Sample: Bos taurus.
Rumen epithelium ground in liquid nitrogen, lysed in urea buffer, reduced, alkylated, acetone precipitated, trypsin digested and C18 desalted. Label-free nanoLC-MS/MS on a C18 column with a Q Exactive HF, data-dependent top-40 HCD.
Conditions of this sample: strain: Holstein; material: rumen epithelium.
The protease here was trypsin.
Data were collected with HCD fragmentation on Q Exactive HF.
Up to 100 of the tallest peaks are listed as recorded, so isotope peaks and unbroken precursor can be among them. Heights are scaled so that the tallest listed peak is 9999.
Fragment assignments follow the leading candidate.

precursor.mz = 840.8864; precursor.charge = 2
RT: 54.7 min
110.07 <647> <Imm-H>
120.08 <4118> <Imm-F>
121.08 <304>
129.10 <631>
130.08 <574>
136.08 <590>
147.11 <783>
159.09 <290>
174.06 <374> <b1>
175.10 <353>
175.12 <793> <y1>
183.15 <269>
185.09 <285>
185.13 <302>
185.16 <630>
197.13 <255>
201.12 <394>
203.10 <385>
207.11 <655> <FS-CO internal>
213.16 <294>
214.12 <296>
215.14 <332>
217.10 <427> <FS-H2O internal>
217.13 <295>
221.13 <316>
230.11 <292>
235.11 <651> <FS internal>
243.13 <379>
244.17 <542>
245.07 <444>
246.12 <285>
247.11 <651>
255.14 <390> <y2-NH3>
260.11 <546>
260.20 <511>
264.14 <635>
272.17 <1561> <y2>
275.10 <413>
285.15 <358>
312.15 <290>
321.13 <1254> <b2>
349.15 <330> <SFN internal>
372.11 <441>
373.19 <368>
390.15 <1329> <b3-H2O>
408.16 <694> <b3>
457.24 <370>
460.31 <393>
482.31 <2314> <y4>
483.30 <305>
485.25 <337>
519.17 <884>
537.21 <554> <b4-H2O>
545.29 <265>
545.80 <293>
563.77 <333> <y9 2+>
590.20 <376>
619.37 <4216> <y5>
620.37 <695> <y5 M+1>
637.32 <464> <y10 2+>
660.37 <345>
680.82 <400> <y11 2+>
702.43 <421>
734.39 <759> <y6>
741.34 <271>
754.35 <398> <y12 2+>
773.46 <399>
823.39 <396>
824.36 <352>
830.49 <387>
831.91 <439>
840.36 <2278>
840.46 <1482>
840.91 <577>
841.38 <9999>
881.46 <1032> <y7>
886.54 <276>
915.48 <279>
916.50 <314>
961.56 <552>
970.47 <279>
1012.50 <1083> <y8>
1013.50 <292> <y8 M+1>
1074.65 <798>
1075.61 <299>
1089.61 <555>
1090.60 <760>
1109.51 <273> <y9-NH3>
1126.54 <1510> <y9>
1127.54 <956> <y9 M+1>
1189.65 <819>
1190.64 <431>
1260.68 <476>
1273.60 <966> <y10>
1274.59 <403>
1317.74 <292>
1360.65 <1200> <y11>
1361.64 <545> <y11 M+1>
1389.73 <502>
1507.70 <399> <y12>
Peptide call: (+42.01)-MFSFNMFDHPIPR, probability 0.99
Modifications: acetylation on the N-terminus
Molecular formula: C78H109N19O19S2
Monoisotopic mass: 1679.7589 Da
Intensity explained: 43%
Bond coverage: 11 of 12
Protein match: Ubiquitin recognition factor in ER-associated degradation protein 1 (UFD1, A0A3Q1N3E8)
Species: Bos taurus
Neutral mass: 1679.758 Da